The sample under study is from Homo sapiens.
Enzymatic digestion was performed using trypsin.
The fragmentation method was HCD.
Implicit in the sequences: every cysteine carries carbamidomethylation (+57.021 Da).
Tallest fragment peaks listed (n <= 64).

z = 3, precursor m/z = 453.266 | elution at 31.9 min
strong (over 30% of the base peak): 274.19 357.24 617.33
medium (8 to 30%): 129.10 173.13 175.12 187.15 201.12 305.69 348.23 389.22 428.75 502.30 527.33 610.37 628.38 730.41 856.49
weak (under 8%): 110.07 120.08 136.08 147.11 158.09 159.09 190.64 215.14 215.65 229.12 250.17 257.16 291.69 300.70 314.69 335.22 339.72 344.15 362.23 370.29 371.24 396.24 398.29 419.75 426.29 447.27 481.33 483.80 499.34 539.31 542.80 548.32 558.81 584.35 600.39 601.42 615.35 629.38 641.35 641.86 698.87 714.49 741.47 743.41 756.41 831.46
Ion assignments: 175.12: y1 +R; 274.19: y2 +V; 389.22: y3 +D; 502.30: y4 +L; 617.33: y5 +D; 730.41: y6 +L; 831.46: y7 +T; 398.29: b3 +RKL; 527.33: b4 +E; 628.38: b5 +T; 314.69: b5^2; 741.47: b6 +L; 371.24: b6^2; 856.49: b7 +D; 428.75: b7^2; 542.80: b9^2 +LD; 158.09: y1-17; 257.16: y2-17; 190.64: b3-18^2; 610.37: b5-18; 305.69: b5-18^2; 362.23: b6-18^2; 419.75: b7-18^2; 370.29: a3; 499.34: a4; 600.39: a5; 447.27: precursor-18^3; 187.15: TL-28 internal; 201.12: LD-28 internal; 215.14: TL internal; 229.12: LD internal; 344.15: DLD internal
Candidates, best first:
1. RKLETLDLDVR - 0.98
Matched intensity: 68%; Protein: Cyclin-T2 (CCNT2, O60583); Organism: Homo sapiens; Order not fixed by the main ion series: R1-L3